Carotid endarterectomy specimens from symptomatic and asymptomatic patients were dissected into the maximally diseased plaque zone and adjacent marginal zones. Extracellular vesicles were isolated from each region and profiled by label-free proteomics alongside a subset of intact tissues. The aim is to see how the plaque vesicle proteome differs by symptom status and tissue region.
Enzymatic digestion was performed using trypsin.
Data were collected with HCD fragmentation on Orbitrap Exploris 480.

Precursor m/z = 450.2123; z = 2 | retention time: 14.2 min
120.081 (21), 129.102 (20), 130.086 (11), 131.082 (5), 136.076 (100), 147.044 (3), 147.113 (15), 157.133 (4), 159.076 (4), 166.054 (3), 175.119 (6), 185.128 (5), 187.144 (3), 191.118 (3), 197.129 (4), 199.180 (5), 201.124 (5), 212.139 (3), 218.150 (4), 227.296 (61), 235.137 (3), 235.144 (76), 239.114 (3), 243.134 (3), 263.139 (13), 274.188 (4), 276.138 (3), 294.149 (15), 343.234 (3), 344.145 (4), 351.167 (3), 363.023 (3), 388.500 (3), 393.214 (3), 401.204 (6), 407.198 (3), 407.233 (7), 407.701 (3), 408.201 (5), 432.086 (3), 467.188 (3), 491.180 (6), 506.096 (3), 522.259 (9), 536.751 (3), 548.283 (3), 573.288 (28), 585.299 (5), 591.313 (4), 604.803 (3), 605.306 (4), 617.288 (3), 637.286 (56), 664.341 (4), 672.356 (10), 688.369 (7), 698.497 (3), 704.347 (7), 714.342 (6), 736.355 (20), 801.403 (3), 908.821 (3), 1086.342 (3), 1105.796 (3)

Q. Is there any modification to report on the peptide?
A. Yes, modified as follows: oxidation on M6.

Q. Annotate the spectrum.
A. 147.11: y1+ +K | 294.15: y2+ +M(ox) | 407.23: y3+ +I | 522.26: y4+ +D | 637.29: y5+ +D | 736.36: y6+ +V | 263.14: b2+ +YV | 129.10: y1-H2O+ | 130.09: y1-NH3+ | 276.14: y2-H2O+ | 343.23: y3-CH4SO+ | 573.29: y5-CH4SO+ | 672.36: y6-CH4SO+ | 235.14: a2+ | 344.15: internal DDI | 491.18: internal DDIM(ox) | 136.08: imm Y

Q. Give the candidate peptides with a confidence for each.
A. YVDDIM(ox)K (0.99)

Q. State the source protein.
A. ELMO domain-containing protein 2 (ELMOD2, Q8IZ81), residues 73 to 79.

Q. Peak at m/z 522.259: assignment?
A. For m/z 522.259, the assignment is y4+: the last 4 residues (DIMK), charge 1+.